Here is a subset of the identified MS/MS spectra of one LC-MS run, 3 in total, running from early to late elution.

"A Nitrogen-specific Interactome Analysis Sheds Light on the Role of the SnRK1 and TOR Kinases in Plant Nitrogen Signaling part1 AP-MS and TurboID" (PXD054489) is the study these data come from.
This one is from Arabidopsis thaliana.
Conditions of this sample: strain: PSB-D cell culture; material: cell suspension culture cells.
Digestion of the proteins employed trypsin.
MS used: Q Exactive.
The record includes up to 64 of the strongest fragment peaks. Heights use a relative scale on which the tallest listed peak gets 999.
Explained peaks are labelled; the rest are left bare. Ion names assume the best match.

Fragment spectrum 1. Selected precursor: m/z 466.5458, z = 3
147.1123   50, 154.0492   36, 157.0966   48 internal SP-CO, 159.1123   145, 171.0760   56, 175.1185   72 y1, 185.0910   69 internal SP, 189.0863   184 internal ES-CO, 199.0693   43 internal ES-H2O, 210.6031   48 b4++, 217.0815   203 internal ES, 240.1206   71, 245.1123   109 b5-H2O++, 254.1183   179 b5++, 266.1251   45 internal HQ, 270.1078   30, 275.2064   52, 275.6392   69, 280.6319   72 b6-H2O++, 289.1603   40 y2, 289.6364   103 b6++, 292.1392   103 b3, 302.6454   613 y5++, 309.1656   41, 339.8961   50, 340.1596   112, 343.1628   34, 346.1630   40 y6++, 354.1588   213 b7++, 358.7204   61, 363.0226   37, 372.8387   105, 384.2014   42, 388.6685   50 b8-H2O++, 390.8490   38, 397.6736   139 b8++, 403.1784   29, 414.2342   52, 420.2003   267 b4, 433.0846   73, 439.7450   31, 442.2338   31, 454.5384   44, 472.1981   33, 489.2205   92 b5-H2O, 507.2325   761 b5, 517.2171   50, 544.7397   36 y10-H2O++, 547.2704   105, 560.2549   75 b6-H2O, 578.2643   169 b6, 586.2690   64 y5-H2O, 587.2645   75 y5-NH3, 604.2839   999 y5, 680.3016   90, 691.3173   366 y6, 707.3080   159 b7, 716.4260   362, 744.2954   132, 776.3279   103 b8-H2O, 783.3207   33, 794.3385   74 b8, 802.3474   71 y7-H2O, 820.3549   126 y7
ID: PGHQSAESPSMNR [99%]
Mods: none
Matched intensity: 73%
Bonds covered: 8 of 12
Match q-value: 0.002

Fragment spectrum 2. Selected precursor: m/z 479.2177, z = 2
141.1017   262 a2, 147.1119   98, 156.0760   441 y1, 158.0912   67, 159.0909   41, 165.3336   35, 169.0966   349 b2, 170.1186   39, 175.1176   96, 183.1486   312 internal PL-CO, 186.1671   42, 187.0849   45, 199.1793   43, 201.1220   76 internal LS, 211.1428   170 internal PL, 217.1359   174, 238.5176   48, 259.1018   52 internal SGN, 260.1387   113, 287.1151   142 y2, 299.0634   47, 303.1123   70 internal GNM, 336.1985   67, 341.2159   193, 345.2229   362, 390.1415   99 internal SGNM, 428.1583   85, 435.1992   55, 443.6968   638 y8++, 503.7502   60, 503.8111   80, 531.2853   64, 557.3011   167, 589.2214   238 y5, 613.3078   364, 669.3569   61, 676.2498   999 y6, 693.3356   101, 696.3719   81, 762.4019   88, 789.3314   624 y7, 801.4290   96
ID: APLSGNMMH [99%]
Mods: none
Matched intensity: 61%
Bonds covered: 6 of 8
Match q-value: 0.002
Specificity: one end was not made by the enzyme

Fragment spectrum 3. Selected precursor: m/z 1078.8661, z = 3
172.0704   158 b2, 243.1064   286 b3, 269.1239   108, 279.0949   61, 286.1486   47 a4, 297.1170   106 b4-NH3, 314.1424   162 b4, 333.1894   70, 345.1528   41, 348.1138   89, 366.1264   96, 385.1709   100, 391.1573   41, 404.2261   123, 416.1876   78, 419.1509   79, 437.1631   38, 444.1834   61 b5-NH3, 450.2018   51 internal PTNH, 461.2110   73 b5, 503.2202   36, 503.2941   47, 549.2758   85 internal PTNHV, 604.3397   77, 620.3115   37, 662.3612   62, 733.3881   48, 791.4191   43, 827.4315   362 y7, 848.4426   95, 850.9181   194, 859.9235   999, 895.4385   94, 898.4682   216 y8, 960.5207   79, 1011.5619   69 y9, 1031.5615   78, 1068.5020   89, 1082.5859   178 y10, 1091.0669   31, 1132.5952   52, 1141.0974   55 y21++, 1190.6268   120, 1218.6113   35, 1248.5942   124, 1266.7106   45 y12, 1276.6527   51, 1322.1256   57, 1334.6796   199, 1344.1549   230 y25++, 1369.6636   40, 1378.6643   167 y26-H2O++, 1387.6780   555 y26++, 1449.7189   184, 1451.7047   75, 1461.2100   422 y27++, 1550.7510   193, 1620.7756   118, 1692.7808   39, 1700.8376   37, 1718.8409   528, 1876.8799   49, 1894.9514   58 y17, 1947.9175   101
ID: GNAAFSSGDFTTAINHFTEAIALAPTNHVLF [90%]
Mods: none
Matched intensity: 41%
Bonds covered: 12 of 30
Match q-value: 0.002
Specificity: one end was not made by the enzyme